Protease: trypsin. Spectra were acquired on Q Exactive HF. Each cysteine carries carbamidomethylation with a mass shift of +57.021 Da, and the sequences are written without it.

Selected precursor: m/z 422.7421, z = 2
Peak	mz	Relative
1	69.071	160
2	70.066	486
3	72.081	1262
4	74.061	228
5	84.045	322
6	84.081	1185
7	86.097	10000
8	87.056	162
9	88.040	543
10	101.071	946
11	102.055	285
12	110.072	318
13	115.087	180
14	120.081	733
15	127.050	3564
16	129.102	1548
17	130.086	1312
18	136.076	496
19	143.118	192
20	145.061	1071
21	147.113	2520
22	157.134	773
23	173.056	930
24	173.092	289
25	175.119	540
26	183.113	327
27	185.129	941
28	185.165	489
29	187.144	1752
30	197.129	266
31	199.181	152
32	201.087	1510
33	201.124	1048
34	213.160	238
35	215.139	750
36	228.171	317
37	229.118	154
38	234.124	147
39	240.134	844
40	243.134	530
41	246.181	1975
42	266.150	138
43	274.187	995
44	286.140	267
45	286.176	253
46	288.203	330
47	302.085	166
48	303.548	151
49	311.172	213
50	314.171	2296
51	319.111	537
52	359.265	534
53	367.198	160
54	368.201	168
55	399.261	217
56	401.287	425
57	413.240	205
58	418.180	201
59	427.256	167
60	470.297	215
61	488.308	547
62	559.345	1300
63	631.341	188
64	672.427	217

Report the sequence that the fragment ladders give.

The precursor has m/z 422.7421 and charge 2+, which gives a neutral mass of 843.470 Da.

y ions, from the C-terminus, starting at water plus a proton (19.018):
y1 147.113: +128.095 = K
y2 246.181: +99.068 = V
y3 359.265: +113.084 = L/I
y4 488.308: +129.043 = E
y5 559.345: +71.037 = A
y6 672.427: +113.082 = L/I
Beyond the last y ion, up to the whole peptide (MH+): 172.05 = perhaps D + G (order unknown)

For the b series, read from the N-terminus and start from a proton (1.007):
b2 173.056: +172.049 = perhaps D + G (order unknown)
b3 286.140: +113.084 = L/I

The steps fix <172.049>LAELVK, where a mass stands for residues that they leave open. L stands for leucine or isoleucine, which have the same mass.

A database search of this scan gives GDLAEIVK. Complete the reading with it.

172.049: GD, 172.048 by calculation
Its calculated mass is 843.470 Da, and the precursor gives 843.470.

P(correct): 99%
Fragment ions:
- 147.113: y(1)
- 246.181: y(2)
- 359.265: y(3)
- 488.308: y(4)
- 559.345: y(5)
- 672.427: y(6)
- 173.056: b(2)
- 286.140: b(3)
- 129.102: y(1)-H2O
- 130.086: y(1)-NH3
- 228.171: y(2)-H2O
- 470.297: y(4)-H2O
- 145.061: a(2)
- 157.134: LA-CO internal
- 173.092: AE-CO internal
- 185.129: LA internal
- 185.165: IV-CO internal
- 201.087: AE internal
- 201.124: DL-CO internal
- 213.160: IV internal
- 215.139: EI-CO internal
- 229.118: DL internal
- 243.134: EI internal
- 314.171: LAE internal
- 413.240: AEIV internal
- 427.256: LAEI internal
- 72.081: imm. V
- 84.045: imm. E-H2O
- 84.081: imm. K-NH3
- 86.097: imm. L/I
- 88.040: imm. D
- 102.055: imm. E